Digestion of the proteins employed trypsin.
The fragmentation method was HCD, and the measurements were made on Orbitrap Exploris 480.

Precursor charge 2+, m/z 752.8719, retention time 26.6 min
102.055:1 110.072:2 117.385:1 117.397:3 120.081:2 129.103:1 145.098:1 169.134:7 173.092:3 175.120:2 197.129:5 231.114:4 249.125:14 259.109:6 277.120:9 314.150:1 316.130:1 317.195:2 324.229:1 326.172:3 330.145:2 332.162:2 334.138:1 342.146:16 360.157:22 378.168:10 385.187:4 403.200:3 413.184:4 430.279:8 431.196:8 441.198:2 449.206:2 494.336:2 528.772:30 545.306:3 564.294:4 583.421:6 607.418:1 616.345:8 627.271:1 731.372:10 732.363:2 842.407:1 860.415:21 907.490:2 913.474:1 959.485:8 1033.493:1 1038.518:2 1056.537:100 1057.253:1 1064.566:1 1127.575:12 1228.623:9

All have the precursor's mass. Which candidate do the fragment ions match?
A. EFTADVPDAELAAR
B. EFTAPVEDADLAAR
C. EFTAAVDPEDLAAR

B, peptide EFTAPVEDADLAAR. For the b and y ions, the match counts are 11 for A, 16 for B and 12 for C.

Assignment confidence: very strong, 99%
Peaks accounted for: a1 102.055 | imm. F 120.081 | int. TA-CO 145.098 | int. PV-CO 169.134 | int. TA 173.092 | y1 175.120 | int. PV 197.129 | a2 249.125 | b2-H2O 259.109 | b2 277.120 | y3 317.195 | int. PVE 326.172 | b3-H2O 360.157 | b3 378.168 | y4 430.279 | b4-H2O 431.196 | int. PVED 441.198 | b4 449.206 | y10(2+) 528.772 | y5 545.306 | y11(2+) 564.294 | y6 616.345 | y7 731.372 | y8-H2O 842.407 | y8 860.415 | y9 959.485 | y10-H2O 1038.518 | y10 1056.537 | y11 1127.575 | y12 1228.623